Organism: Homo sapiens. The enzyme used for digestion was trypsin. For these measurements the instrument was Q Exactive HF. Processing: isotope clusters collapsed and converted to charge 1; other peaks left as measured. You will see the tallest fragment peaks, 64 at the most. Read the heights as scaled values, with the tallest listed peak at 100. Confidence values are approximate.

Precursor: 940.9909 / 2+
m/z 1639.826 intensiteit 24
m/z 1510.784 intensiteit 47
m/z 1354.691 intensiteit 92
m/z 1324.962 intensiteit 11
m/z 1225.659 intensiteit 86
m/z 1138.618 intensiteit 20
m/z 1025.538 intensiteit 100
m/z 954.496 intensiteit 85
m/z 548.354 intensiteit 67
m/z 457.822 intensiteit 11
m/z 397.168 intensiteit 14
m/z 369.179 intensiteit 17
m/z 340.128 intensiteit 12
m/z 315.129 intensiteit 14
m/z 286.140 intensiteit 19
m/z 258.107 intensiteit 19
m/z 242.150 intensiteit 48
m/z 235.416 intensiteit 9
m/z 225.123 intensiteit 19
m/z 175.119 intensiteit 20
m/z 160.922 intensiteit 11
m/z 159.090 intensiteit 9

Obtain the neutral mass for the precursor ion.
The expression (m/z − 1.00728) × 2 evaluates to 1879.967 Da.

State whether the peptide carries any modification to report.
No, none.

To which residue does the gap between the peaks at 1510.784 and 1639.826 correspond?
The gap is 129.042, which matches glutamate (E), residue mass 129.043.

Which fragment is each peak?
175.119 (y(1)), 548.354 (y(4)), 954.496 (y(8)), 1025.538 (y(9)), 1138.618 (y(10)), 1225.659 (y(11)), 1354.691 (y(12)), 1510.784 (y(14)), 1639.826 (y(15)), 242.150 (b(2)), 225.123 (b(2)-NH3), 258.107 (int(QE)), 286.140 (int(EGV)), 315.129 (int(QEG))

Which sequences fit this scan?
IQEGVESLAGYADIFLR
Certainty: very high, 99%